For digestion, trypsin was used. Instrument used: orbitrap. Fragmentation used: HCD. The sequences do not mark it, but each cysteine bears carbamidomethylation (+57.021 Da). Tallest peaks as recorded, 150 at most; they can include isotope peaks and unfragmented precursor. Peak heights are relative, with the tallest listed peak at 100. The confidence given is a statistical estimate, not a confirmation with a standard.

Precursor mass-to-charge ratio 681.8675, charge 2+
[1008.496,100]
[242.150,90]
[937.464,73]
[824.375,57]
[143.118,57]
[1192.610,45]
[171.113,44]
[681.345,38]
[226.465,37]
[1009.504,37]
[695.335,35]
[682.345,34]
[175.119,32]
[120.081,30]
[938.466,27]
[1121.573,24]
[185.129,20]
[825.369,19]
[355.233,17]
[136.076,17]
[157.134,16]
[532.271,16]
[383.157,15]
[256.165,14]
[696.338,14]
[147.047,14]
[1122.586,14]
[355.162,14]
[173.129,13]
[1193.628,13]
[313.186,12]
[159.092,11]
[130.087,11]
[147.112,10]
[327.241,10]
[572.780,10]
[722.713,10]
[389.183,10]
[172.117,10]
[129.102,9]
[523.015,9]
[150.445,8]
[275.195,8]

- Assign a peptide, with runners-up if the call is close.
  AVALALEYLEDR
Assignment confidence: firm, 99%
Lower-ranked matches: none close

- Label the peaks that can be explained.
  1008.496  y(8)
242.150  b(3)
937.464  y(7)
824.375  y(6)
143.118  a(2)
1192.610  y(10)
171.113  b(2)
1009.504  y(8) M+1
695.335  y(5)
175.119  y(1)
938.466  y(7) M+1
1121.573  y(9)
185.129  internal AL
355.233  b(4)
136.076  immonium Y
157.134  internal AL-CO
532.271  y(4)
256.165  internal ALA
696.338  y(5) M+1
1122.586  y(9) M+1
327.241  a(4)
172.117  b(2) M+1